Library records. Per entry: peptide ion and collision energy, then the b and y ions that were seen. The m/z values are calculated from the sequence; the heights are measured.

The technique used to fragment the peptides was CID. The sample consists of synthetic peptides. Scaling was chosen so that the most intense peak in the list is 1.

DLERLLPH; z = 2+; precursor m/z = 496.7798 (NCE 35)
156.077 0.06 "y1";
229.118 0.01 "b2";
253.130 0.33 "y2";
318.203 0.04 "y5^2+";
366.214 0.02 "y3";
370.719 0.03 "b6^2+";
382.724 0.03 "y6^2+";
419.245 0.05 "b7^2+";
439.266 0.22 "y7^2+";
479.298 0.04 "y4";
514.262 0.03 "b4";
627.346 0.09 "b5";
635.399 0.02 "y5";
740.430 1.00 "b6";
764.441 0.04 "y6";
837.483 0.10 "b7"

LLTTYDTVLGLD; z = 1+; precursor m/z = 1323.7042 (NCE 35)
516.303 0.01 "y5";
592.334 0.04 "b5";
617.350 0.02 "y6";
707.361 0.04 "b6";
732.377 0.05 "y7";
808.409 0.06 "b7";
895.441 0.01 "y8";
907.477 0.36 "b8";
996.488 0.02 "y9";
1020.561 0.35 "b9";
1077.583 0.52 "b10";
1097.536 0.04 "y10";
1190.667 1.00 "b11";
1210.620 0.02 "y11"

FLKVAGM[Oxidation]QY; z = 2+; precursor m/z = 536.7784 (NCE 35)
182.081 0.15 "y1";
261.160 0.34 "b2";
310.140 0.26 "y2";
382.212 0.05 "b7^2+";
389.255 0.18 "b3";
406.702 0.02 "y7^2+";
446.241 0.46 "b8^2+";
457.175 0.11 "y3";
463.244 0.03 "y8^2+";
488.323 0.30 "b4";
514.197 0.99 "y4";
559.360 0.82 "b5";
585.234 0.20 "y5";
616.382 0.11 "b6";
684.302 0.45 "y6";
763.417 0.44 "b7";
812.397 1.00 "y7";
891.476 0.40 "b8";
925.481 0.04 "y8"

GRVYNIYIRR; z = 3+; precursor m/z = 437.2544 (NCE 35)
157.103 0.03 "b3^2+";
175.119 0.37 "y1";
214.130 0.08 "b2";
222.656 0.04 "y3^2+";
295.656 0.13 "b5^2+";
304.187 0.16 "y4^2+";
313.198 0.07 "b3";
331.220 0.09 "y2";
352.198 0.08 "b6^2+";
360.729 0.09 "y5^2+";
417.751 0.32 "y6^2+";
444.304 0.15 "y3";
476.262 0.10 "b4";
490.272 0.02 "b8^2+";
499.283 0.33 "y7^2+";
548.817 0.73 "y8^2+";
568.322 0.42 "b9^2+";
590.305 1.00 "b5";
607.367 0.19 "y4";
703.389 0.36 "b6";
866.452 0.08 "b7";
979.536 0.04 "b8";
997.558 0.02 "y7"

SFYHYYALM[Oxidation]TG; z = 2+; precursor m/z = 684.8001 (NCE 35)
324.122 0.29 "y3";
398.171 0.05 "b3";
437.206 0.14 "y4";
466.701 0.02 "b7^2+";
486.218 0.01 "y8^2+";
508.244 0.13 "y5";
523.243 0.08 "b8^2+";
535.230 0.06 "b4";
567.750 0.19 "y9^2+";
596.760 0.49 "b9^2+";
641.284 0.05 "y10^2+";
647.284 0.59 "b10^2+";
671.307 0.03 "y6";
698.293 0.05 "b5";
834.370 0.05 "y7";
861.357 0.32 "b6";
932.394 0.38 "b7";
971.429 0.01 "y8";
1045.478 1.00 "b8";
1134.492 0.04 "y9";
1192.513 0.74 "b9"

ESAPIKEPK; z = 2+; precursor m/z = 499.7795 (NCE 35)
147.113 0.02 "y1";
217.082 0.02 "b2";
244.166 1.00 "y2";
288.119 0.03 "b3";
356.224 0.33 "y6^2+";
373.208 0.08 "y3";
385.172 0.02 "b4";
391.742 0.27 "y7^2+";
426.727 0.05 "b8^2+";
435.258 0.31 "y8^2+";
614.387 0.07 "y5";
626.351 0.07 "b6";
711.440 0.58 "y6";
755.393 0.75 "b7";
782.477 0.09 "y7";
852.446 0.06 "b8";
869.509 0.02 "y8"

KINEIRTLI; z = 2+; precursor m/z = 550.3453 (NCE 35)
242.186 0.07 "b2";
243.140 0.02 "b4^2+";
245.186 0.02 "y2";
356.229 0.02 "b3";
377.732 0.04 "b6^2+";
428.256 0.10 "b7^2+";
484.798 0.37 "b8^2+";
485.272 0.23 "b4";
486.298 0.06 "y8^2+";
502.335 0.16 "y4";
598.356 0.04 "b5";
615.419 0.36 "y5";
744.461 0.18 "y6";
754.457 0.04 "b6";
855.505 0.03 "b7";
858.504 1.00 "y7";
968.589 0.03 "b8";
971.588 0.54 "y8"

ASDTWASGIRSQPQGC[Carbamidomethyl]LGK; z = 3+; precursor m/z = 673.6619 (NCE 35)
274.103 0.02 "b3";
317.218 0.01 "y3";
375.151 0.08 "b4";
380.195 0.06 "y7^2+";
487.740 0.02 "y9^2+";
523.257 0.04 "b10^2+";
534.270 0.03 "y5";
561.230 0.13 "b5";
565.790 0.19 "y10^2+";
566.773 0.02 "b11^2+";
622.332 0.16 "y11^2+";
630.802 0.20 "b12^2+";
632.267 0.11 "b6";
650.843 0.32 "y12^2+";
662.329 0.02 "y6";
694.359 0.47 "y13^2+";
719.299 0.04 "b7";
729.878 1.00 "y14^2+";
743.358 0.04 "b14^2+";
759.382 0.27 "y7";
822.917 0.44 "y15^2+";
851.884 0.02 "b16^2+";
873.441 0.16 "y16^2+";
887.440 0.01 "y8";
889.405 0.05 "b9";
908.426 0.02 "b17^2+";
930.955 0.25 "y17^2+";
936.937 0.02 "b18^2+";
974.472 0.05 "y9";
1045.506 0.01 "b10";
1260.597 0.02 "b12"

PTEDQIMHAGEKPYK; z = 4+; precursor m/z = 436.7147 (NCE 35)
147.113 0.02 "y1";
199.108 0.07 "b2";
204.118 0.06 "y3^2+";
241.134 0.01 "y6^3+";
268.166 0.04 "y4^2+";
310.176 0.10 "y2";
328.150 0.06 "b3";
354.180 0.17 "y9^3+";
361.198 0.03 "y6^2+";
391.874 0.13 "y10^3+";
396.716 0.12 "y7^2+";
407.229 0.22 "y3";
443.177 0.13 "b4";
446.543 0.01 "b12^3+";
465.246 0.54 "y8^2+";
472.903 0.03 "y12^3+";
476.713 0.02 "b8^2+";
478.894 0.01 "b13^3+";
512.232 0.02 "b9^2+";
515.917 0.10 "y13^3+";
530.766 1.00 "y9^2+";
533.249 0.08 "b14^3+";
535.324 0.06 "y4";
540.743 0.03 "b10^2+";
549.600 0.36 "y14^3+";
571.236 0.53 "b5";
587.308 0.44 "y10^2+";
605.264 0.12 "b11^2+";
651.337 0.05 "y11^2+";
669.311 0.05 "b12^2+";
684.320 0.12 "b6";
708.851 0.24 "y12^2+";
721.388 0.05 "y6";
773.372 0.01 "y13^2+";
792.425 0.08 "y7";
815.360 0.02 "b7"